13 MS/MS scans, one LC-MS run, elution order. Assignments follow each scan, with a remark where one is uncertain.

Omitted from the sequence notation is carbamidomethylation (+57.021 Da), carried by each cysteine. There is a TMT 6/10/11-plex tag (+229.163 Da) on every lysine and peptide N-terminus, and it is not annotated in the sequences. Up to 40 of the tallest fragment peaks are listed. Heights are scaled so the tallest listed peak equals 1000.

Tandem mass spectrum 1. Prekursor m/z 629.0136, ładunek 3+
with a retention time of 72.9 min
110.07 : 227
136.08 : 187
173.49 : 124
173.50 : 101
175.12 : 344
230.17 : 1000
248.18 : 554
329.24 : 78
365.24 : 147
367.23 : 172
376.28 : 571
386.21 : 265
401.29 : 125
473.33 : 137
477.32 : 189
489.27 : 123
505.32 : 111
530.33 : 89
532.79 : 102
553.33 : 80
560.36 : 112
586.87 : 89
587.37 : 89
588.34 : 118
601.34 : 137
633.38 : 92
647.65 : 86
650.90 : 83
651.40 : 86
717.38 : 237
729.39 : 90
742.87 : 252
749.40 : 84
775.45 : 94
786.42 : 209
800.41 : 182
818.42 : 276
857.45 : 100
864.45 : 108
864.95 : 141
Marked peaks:
175.12,y1+
230.17,intact tag
401.29,y3+
532.79,b5++
742.87,b9++
Top candidate: KTSCEFTGDILR
Posterior probability: 50%
Also possible: none found
Probably co-isolated: LEEAGGATSVQIEM(ox)NKK, charge 4, m/z 627.85; its peaks: y1+ 376.28, b3+ 601.34, b5+ 729.39, b6+ 786.42, b7+ 857.45

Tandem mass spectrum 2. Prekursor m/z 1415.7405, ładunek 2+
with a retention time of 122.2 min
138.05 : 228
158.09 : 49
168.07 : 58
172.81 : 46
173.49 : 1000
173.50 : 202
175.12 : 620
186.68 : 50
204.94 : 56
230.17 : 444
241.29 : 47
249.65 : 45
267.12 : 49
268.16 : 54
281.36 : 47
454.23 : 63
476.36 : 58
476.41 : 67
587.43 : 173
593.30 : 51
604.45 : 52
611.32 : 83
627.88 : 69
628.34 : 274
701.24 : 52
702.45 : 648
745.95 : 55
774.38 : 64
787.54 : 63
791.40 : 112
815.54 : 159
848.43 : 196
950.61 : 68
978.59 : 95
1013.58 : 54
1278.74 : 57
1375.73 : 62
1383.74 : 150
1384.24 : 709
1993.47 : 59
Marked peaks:
158.09,y1-NH3+
175.12,y1+
230.17,intact tag
268.16,internal-PGI
454.23,internal-PGIAD
587.43,b1+
611.32,y6-NH3+
628.34,y6+
702.45,b2+
774.38,y7-NH3+
787.54,a3+
791.40,y7+
815.54,b3+
950.61,a4+
978.59,b4+
1383.74,prec-CH4SO++
Top candidate: KDLYANNVLSGGTTM(ox)YPGIADR
Posterior probability: 90%
Also possible: none found
Elemental formula: C118[13C]8H202N30[15N]2O39S | Monoisotopic mass: 2829.4737 Da

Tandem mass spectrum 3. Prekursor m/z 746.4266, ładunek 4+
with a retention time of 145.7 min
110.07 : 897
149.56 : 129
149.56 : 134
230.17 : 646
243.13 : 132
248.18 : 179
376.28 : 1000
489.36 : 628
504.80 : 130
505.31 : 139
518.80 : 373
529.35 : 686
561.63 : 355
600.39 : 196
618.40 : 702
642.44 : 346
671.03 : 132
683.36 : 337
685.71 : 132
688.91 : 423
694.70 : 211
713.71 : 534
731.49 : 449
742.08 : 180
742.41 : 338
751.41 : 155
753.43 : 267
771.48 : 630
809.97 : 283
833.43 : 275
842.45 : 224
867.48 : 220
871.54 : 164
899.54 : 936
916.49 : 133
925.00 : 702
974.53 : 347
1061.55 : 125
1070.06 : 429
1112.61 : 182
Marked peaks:
230.17,intact tag
243.13,internal-EL
376.28,y1+
489.36,y2+
529.35,b3+
561.63,b12+++
600.39,y3-H2O+
618.40,y3+
671.03,b16+++
694.70,b17+++
713.71,b18+++
731.49,y4+
751.41,b19+++
833.43,b12-NH3++
1061.55,b18-NH3++
1070.06,b18++
Top candidate: IVSRPEELREEDIGTGAGLLEIK
Posterior probability: 90%
Also possible: none found
Elemental formula: C125[13C]8H226N32[15N]2O42 | Monoisotopic mass: 2981.6803 Da

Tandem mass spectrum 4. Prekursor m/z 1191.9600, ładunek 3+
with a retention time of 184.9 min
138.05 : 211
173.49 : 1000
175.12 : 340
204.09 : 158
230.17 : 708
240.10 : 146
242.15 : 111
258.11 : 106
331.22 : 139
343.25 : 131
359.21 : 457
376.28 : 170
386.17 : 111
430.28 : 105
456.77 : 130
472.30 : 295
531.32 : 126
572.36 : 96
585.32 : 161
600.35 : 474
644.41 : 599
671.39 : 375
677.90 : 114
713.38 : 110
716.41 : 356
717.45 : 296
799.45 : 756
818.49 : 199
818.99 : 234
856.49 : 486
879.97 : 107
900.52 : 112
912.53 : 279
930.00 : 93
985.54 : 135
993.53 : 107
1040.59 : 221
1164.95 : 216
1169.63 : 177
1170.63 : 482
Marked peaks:
175.12,y1+
230.17,intact tag
240.10,internal-QE-H2O
242.15,internal-LQ
258.11,internal-QE
331.22,a1+
359.21,b1+
386.17,internal-QEQ
430.28,y4+
472.30,b2+
531.32,y5+
572.36,a3+
600.35,b3+
644.41,y6+
671.39,b4+
716.41,y11++
799.45,b5+
856.49,y8+
912.53,b6+
1040.59,b7+
1169.63,b8+
1170.63,prec-CH4SO+++
Top candidate: ELQAQLQEQQVQVEM(ox)DMSKPDLTAALR
Posterior probability: 60%
Also possible: ELQAQLQEQQVQVEMDM(ox)SKPDLTAALR 35%

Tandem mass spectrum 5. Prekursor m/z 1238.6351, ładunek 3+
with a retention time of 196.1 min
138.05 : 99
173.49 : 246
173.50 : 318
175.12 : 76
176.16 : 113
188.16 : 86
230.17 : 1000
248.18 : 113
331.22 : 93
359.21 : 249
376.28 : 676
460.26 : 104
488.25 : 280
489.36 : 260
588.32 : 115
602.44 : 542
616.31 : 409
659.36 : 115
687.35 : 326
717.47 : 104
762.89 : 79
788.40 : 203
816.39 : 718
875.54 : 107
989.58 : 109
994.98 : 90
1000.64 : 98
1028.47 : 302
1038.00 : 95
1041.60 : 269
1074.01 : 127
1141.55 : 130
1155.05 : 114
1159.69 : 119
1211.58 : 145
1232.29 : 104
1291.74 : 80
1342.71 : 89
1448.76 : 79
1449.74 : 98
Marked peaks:
230.17,intact tag
331.22,a1+
359.21,b1+
376.28,y1+
460.26,a2+
488.25,b2+
489.36,y2+
588.32,a3+
602.44,y3+
616.31,b3+
659.36,a4+
687.35,b4+
717.47,y4+
788.40,a5+
816.39,b5+
875.54,y6+
989.58,y7+
1028.47,b7+
1159.69,y9+
1449.74,y23++
Top candidate: EEQAEPDGTEDADKSAYLM(ox)GLNSADLLK
Posterior probability: 90%
Also possible: none found
Elemental formula: C150[13C]12H260N35[15N]3O58S | Monoisotopic mass: 3712.8598 Da

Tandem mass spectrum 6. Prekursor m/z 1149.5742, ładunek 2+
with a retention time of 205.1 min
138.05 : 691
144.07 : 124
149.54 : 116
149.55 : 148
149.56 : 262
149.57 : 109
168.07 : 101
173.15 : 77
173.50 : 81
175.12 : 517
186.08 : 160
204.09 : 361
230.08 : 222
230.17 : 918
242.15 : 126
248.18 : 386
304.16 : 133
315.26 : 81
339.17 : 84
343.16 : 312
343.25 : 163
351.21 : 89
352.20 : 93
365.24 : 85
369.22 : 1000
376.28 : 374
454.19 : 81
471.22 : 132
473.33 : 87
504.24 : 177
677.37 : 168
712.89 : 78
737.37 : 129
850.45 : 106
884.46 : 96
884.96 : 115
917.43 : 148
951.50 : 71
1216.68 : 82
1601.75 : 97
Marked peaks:
175.12,y1+
230.17,intact tag
351.21,y3-H2O+
352.20,y3-NH3+
365.24,a1+
369.22,y3+
737.37,b4+
850.45,b5+
884.46,y8+
951.50,b6+
Top candidate: YETNLTFVGCVGMLDPPR
Posterior probability: 90%
Also possible: none found
Elemental formula: C99[13C]4H161N24[15N]O30S2 | Monoisotopic mass: 2297.1387 Da

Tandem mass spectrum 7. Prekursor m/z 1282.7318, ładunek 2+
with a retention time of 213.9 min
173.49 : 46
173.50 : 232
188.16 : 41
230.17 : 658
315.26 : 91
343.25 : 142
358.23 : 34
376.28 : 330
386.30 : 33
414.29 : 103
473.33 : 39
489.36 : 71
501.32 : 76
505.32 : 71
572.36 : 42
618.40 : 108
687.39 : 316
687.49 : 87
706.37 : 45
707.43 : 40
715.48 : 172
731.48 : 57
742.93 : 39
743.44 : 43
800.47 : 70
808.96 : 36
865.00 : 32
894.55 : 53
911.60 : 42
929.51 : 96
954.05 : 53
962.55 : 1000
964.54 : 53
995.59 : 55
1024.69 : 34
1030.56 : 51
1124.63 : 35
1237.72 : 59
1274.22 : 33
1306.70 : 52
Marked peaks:
230.17,intact tag
358.23,b2+
376.28,y1+
489.36,y2+
687.49,a3+
707.43,y4+
715.48,b3+
742.93,b10++
743.44,b10++ M+1
865.00,b12++
911.60,b5+
929.51,b13++
1024.69,b6+
1274.22,prec-NH3++
Top candidate: AGKPVICATQMLESMIK
Posterior probability: 99%
Also possible: none found
Elemental formula: C104[13C]12H201N24[15N]3O30S3 | Monoisotopic mass: 2563.4508 Da

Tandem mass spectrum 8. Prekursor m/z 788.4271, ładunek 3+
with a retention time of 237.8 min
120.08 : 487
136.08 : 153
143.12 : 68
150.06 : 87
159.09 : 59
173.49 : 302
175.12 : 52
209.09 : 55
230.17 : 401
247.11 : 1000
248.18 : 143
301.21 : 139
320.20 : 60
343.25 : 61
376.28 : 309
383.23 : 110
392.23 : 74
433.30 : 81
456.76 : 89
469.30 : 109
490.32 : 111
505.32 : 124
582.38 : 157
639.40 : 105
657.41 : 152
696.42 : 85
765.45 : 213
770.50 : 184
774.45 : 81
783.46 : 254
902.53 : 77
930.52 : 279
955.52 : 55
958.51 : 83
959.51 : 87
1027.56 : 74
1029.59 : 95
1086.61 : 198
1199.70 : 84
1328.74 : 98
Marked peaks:
120.08,F immonium
230.17,intact tag
301.21,b1+
376.28,y1+
433.30,y2+
490.32,y3+
955.52,b7+
Top candidate: ANAPCVIFIDELDSVGGK
Posterior probability: 65%
Also possible: none found

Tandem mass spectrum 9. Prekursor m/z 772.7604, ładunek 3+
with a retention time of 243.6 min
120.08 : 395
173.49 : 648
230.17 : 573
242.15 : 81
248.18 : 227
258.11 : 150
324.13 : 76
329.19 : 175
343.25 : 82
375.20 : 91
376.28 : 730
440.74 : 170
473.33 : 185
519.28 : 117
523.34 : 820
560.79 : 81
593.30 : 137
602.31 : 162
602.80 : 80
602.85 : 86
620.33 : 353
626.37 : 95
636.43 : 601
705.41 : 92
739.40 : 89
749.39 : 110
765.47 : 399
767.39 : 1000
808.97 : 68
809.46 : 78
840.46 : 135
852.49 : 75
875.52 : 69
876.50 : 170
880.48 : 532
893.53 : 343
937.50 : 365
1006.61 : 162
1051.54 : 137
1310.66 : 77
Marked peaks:
120.08,F immonium
230.17,intact tag
242.15,internal-IQ
258.11,internal-QE
376.28,y1+
519.28,b3+
523.34,y2+
602.31,b4-H2O+
620.33,b4+
636.43,y3+
739.40,a5+
749.39,b5-H2O+
765.47,y4+
767.39,b5+
840.46,y13-NH3++
852.49,a6+
875.52,y5-H2O+
876.50,y5-NH3+
880.48,b6+
893.53,y5+
937.50,b7+
1006.61,y6+
1051.54,b8+
1310.66,b11+
Top candidate: MSATFIGNSTAIQELFK
Posterior probability: 85%
Also possible: M(ox)AATFIGNSTAIQELFK 15%
Elemental formula: C99[13C]8H172N22[15N]2O30S | Monoisotopic mass: 2315.2601 Da

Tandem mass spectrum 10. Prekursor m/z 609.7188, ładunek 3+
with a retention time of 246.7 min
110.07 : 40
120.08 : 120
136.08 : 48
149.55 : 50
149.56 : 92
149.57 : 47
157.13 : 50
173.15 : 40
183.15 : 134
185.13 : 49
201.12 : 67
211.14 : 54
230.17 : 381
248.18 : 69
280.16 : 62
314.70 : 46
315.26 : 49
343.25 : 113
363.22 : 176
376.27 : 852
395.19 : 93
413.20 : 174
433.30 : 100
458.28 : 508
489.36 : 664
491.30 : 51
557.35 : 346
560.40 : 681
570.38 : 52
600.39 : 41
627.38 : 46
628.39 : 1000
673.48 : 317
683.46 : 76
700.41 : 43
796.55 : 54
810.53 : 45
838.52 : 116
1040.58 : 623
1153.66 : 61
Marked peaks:
157.13,internal-IA-CO
183.15,internal-PI-CO
185.13,internal-IA
201.12,internal-IS
211.14,internal-PI
230.17,intact tag
315.26,a1+
343.25,b1+
376.27,y1+
413.20,internal-PISD
458.28,b2+
489.36,y2+
557.35,b3+
560.40,y3+
600.39,a4+
628.39,b4+
673.48,y4+
810.53,a6+
838.52,b6+
1040.58,b8+
1153.66,b9+
Top candidate: LDVAPISDIIAIK selected as M+1
Posterior probability: 90%
Also possible: none found
Elemental formula: C79[13C]8H150N16[15N]2O23 | Monoisotopic mass: 1825.1330 Da

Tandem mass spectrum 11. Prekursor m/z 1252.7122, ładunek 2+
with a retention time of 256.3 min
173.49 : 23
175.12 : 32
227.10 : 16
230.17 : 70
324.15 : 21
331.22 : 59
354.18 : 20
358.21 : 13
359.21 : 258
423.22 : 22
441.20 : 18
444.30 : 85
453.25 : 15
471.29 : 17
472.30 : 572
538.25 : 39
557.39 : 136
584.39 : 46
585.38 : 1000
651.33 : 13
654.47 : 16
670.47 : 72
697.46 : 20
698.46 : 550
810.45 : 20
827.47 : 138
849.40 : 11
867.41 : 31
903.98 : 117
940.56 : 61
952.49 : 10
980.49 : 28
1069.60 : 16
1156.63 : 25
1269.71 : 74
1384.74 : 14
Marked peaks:
175.12,y1+
227.10,internal-PE
230.17,intact tag
324.15,internal-PPE
331.22,a1+
354.18,internal-PGAQ
358.21,y3-NH3+
359.21,b1+
423.22,internal-PPEV
441.20,internal-PEVD
444.30,a2+
453.25,internal-PGAQV
472.30,b2+
538.25,internal-PPEVD
557.39,a3+
585.38,b3+
651.33,internal-PPEVDL
670.47,a4+
698.46,b4+
810.45,y8-NH3+
827.47,y8+
903.98,y17++
940.56,y9+
1069.60,y10+
1156.63,y11+
1269.71,y12+
1384.74,y13+
Top candidate: ELIIPPEVDLSEIPGAQVTVR
Posterior probability: 99%
Also possible: none found
Elemental formula: C110[13C]4H191N26[15N]O35 | Monoisotopic mass: 2503.4100 Da

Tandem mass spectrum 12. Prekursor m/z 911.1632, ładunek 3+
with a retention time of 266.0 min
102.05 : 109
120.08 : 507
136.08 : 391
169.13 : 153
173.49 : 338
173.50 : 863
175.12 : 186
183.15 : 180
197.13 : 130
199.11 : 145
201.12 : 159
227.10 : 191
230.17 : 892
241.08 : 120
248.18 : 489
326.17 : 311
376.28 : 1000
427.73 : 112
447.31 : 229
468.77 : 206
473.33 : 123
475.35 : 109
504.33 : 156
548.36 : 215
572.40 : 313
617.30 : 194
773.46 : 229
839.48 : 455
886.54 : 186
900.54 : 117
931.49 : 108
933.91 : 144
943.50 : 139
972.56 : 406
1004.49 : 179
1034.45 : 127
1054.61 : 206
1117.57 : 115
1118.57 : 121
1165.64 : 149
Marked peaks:
102.05,E immonium
136.08,Y immonium
230.17,intact tag
376.28,y1+
475.35,y2+
572.40,y3+
1004.49,b7+
1054.61,y8+
1117.57,b8+
1118.57,b8+ M+1
1165.64,y19++
Top candidate: DGTVLCELINGLYPEGQAPVK
Posterior probability: 90%
Also possible: none found
Elemental formula: C116[13C]8H201N27[15N]2O37S | Monoisotopic mass: 2730.4668 Da

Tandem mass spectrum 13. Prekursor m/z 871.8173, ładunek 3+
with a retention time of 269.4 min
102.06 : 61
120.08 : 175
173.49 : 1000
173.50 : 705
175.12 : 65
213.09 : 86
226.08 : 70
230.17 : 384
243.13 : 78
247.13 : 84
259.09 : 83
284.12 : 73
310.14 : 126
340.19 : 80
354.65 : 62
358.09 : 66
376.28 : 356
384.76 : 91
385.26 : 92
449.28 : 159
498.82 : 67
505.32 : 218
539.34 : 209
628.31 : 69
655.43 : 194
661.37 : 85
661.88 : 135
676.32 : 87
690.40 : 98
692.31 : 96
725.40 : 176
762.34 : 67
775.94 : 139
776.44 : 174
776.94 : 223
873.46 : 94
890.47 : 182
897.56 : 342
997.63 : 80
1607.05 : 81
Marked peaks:
102.06,E immonium
230.17,intact tag
376.28,y1+
505.32,y2+
655.43,b5+
690.40,y4+
873.46,y6-NH3+
890.47,y6+
897.56,b7+
Top candidate: VAIAALEVLEEENLAENAEK
Posterior probability: 90%
Also possible: none found
Elemental formula: C109[13C]8H195N25[15N]2O39 | Monoisotopic mass: 2612.4315 Da

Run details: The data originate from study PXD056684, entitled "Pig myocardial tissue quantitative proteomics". Species: Sus scrofa domesticus. Recorded for this sample: strain: Large White; material: myocardial tissue. The peptides come from proteins digested with trypsin. MS2 spectra: HCD, acquired on Orbitrap Fusion.